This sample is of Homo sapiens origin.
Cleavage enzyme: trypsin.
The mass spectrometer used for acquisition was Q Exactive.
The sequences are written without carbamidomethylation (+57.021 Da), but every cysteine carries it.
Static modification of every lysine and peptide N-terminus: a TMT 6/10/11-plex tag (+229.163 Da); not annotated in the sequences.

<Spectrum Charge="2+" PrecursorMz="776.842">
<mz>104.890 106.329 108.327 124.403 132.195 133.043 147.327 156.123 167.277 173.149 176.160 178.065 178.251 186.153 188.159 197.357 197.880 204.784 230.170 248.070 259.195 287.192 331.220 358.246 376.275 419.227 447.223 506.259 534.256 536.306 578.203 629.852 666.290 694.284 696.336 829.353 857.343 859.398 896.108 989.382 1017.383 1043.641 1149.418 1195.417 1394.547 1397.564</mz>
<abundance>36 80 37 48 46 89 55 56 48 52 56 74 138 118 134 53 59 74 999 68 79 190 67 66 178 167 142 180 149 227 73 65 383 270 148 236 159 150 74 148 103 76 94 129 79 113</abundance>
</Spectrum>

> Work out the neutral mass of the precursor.
1551.669 Da; that is (m/z − 1.00728) times 2.

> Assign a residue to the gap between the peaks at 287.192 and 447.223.
Observed difference: 160.031. Matching residue: cysteine (C) with carbamidomethylation. Residue mass: 160.031.

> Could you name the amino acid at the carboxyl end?
K, that is, lysine.

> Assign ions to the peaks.
133.043  Imm-C(cam)
230.170  intact tag
259.195  a1
287.192  b1
376.275  y1
419.227  a2
447.223  b2
506.259  a3
534.256  b3
536.306  y2
666.290  a4
694.284  b4
696.336  y3
829.353  a5
857.343  b5
859.398  y4
989.382  a6
1017.383  b6

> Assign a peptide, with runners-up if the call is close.
GCSCYCCK [0.99]

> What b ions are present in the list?
b1, b2, b3, b4, b5 and b6.

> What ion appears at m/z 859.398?
Peak at m/z 859.398, assigned y4: the last 4 residues (YCCK), charge 1+.